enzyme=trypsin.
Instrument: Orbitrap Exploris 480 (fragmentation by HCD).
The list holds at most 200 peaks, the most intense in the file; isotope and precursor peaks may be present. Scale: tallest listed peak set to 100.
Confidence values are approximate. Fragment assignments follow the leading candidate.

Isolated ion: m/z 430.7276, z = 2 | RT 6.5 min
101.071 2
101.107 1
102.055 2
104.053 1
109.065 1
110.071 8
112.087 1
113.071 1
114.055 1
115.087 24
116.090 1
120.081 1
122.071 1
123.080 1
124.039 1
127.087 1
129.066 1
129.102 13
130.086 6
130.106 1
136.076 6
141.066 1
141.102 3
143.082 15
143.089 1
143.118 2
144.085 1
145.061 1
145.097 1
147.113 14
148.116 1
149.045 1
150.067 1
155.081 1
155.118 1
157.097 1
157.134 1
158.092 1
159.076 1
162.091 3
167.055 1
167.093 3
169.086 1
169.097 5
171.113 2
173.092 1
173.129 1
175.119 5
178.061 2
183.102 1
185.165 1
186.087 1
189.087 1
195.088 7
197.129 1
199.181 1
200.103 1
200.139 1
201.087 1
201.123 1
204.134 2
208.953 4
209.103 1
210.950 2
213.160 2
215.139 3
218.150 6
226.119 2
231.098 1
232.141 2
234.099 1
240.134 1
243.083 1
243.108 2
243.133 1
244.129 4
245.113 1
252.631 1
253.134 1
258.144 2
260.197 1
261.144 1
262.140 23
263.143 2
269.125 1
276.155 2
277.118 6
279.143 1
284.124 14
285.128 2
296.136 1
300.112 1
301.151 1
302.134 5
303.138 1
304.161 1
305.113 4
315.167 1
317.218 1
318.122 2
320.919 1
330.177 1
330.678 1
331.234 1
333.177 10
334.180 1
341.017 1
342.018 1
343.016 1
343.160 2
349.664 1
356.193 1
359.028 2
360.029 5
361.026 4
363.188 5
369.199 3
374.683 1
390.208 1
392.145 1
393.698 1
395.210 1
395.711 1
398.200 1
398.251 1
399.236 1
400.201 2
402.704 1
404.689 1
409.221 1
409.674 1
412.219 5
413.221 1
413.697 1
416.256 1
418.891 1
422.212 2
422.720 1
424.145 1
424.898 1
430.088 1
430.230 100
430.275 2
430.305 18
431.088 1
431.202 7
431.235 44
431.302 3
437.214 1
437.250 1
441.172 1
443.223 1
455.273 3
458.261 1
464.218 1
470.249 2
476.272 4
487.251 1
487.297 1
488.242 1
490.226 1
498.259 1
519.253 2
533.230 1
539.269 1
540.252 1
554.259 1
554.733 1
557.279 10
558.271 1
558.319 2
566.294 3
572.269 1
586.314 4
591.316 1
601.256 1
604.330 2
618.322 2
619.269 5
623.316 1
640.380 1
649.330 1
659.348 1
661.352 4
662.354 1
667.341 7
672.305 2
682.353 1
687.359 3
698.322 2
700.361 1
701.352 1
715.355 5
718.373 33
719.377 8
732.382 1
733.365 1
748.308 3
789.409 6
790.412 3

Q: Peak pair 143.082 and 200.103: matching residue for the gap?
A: That is a gap of 57.021, so it matches glycine (G) (residue mass 57.021).

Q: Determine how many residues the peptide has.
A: Peptide length = 9 residues.

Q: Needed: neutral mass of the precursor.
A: It comes to 859.441 Da, via (m/z − 1.00728) × 2.

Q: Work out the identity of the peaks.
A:
m/z 147.113: y(1)
m/z 276.155: y(2)
m/z 363.188: y(3)
m/z 476.272: y(4)
m/z 604.330: y(5)
m/z 661.352: y(6)
m/z 718.373: y(7)
m/z 789.409: y(8)
m/z 395.210: y(8) 2+
m/z 143.082: b(2)
m/z 200.103: b(3)
m/z 129.102: y(1)-H2O
m/z 130.086: y(1)-NH3
m/z 258.144: y(2)-H2O
m/z 458.261: y(4)-H2O
m/z 586.314: y(5)-H2O
m/z 700.361: y(7)-H2O
m/z 701.352: y(7)-NH3
m/z 115.087: a(2)
m/z 422.212: prec-NH3 2+
m/z 186.087: int AGG
m/z 243.108: int GGQ
m/z 356.193: int GGQL
m/z 101.071: immonium Q
m/z 101.107: immonium K
m/z 102.055: immonium E
m/z 116.090: a(2) isotope
m/z 130.106: y(1)-H2O isotope
m/z 144.085: b(2) isotope
m/z 148.116: y(1) isotope
m/z 395.711: y(8) 2+ isotope
m/z 662.354: y(6) isotope
m/z 719.377: y(7) isotope
m/z 790.412: y(8) isotope

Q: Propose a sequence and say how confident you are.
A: AAGGQLSEK
Match confidence: very high, 99%
Likely co-fragmented peptide: GHTEVYR (2+), giving y(1) 175.119, b(2) 195.088, b(3) 296.136, y(3) 437.250, y(4) 566.294, y(5) 667.341